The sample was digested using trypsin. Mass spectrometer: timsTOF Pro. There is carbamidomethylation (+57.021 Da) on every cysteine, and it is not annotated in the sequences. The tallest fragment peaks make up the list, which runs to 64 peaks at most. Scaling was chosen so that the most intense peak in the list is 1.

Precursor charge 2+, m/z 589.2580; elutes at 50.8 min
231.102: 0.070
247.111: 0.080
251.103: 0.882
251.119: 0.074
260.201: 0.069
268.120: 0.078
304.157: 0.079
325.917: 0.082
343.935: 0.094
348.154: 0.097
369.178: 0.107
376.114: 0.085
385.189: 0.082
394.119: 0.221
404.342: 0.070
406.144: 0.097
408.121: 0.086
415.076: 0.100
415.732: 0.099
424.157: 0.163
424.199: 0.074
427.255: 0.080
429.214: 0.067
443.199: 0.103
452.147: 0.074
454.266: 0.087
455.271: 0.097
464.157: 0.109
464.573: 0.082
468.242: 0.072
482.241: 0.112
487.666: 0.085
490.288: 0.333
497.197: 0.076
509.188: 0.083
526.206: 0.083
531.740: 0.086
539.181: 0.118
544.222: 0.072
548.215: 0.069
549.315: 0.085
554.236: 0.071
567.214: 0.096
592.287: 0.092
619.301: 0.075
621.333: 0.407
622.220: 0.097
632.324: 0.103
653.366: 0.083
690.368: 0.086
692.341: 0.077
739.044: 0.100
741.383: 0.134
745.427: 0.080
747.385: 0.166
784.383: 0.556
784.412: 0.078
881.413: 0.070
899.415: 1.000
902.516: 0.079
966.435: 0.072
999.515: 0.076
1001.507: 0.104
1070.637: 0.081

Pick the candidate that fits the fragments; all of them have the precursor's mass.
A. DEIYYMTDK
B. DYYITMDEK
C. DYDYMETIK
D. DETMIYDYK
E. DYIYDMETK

It's C: DYDYMETIK. Matching b and y ions: 1 for A, 2 for B, 7 for C, 1 for D and 2 for E.

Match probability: 99%
Fragment annotation: y2 260.20, y4 490.29, y5 621.33, y6 784.38, y7 899.42, y8^2 531.74, b3 394.12, y7-H2O 881.41, b3-H2O 376.11, b4-H2O 539.18, a2 251.10